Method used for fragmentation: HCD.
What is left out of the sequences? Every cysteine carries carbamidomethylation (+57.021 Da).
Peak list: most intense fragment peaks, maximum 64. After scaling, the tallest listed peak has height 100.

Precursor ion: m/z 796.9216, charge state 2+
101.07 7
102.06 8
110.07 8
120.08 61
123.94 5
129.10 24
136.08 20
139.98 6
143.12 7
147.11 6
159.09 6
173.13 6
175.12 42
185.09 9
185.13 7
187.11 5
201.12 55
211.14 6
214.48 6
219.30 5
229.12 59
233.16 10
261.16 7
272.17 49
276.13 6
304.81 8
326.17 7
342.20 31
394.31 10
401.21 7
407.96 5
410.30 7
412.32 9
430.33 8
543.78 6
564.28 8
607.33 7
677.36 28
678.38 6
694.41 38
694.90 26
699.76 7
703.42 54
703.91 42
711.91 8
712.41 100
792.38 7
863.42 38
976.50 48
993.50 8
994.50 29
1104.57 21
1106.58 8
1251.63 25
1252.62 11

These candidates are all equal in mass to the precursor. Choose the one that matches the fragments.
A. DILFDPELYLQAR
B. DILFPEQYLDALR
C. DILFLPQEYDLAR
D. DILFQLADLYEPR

D; DILFQLADLYEPR.

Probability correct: 99%
Peaks accounted for: [(175.12, "y1"), (272.17, "y2"), (401.21, "y3"), (564.28, "y4"), (677.36, "y5"), (792.38, "y6"), (863.42, "y7"), (976.50, "y8"), (1104.57, "y9"), (1251.63, "y10"), (229.12, "b2"), (342.20, "b3"), (543.78, "y9-18(2+)"), (712.41, "b6-18"), (201.12, "a2"), (185.13, "internal LA"), (233.16, "internal LF-28"), (261.16, "internal LF"), (276.13, "internal FQ"), (101.07, "imm(Q)"), (102.06, "imm(E)"), (120.08, "imm(F)"), (136.08, "imm(Y)")]